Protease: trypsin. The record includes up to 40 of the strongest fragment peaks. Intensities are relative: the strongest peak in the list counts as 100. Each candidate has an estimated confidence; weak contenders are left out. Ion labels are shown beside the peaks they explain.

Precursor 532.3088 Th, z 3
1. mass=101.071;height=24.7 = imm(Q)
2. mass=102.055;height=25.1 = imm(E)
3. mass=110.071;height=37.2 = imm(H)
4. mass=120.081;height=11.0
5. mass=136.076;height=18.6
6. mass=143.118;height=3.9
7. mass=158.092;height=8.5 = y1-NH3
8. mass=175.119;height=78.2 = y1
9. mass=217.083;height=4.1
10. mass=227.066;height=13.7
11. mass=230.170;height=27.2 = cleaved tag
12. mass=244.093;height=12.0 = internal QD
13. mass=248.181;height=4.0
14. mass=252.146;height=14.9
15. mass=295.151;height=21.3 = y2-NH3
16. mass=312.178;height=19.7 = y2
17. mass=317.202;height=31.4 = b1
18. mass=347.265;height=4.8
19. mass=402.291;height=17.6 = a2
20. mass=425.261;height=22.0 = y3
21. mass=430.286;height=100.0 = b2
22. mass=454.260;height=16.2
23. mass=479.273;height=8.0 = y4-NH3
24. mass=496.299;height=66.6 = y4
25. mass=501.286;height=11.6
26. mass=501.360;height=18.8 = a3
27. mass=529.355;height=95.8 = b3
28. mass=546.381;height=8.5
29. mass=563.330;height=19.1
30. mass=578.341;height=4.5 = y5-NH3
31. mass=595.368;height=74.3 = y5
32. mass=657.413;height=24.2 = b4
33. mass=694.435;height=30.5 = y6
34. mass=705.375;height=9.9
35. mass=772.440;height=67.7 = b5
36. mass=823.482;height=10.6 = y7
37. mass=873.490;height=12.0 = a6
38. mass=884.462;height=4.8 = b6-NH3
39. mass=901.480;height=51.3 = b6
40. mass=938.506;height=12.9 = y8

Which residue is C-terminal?
It is arginine (R).

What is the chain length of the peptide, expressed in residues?
It has 12 residues.

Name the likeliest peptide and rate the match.
(+229.16)-SLVQDEVVAIHR [99%]

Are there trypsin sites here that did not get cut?
No missed sites.

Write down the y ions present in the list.
y1, y2, y3, y4, y5, y6, y7 and y8.

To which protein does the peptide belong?
Tyrosine-protein kinase Fes/Fps (FES, P07332), residues 235 to 246.

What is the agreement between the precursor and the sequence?
The computed m/z is 532.3087; the error is therefore +0.3 ppm.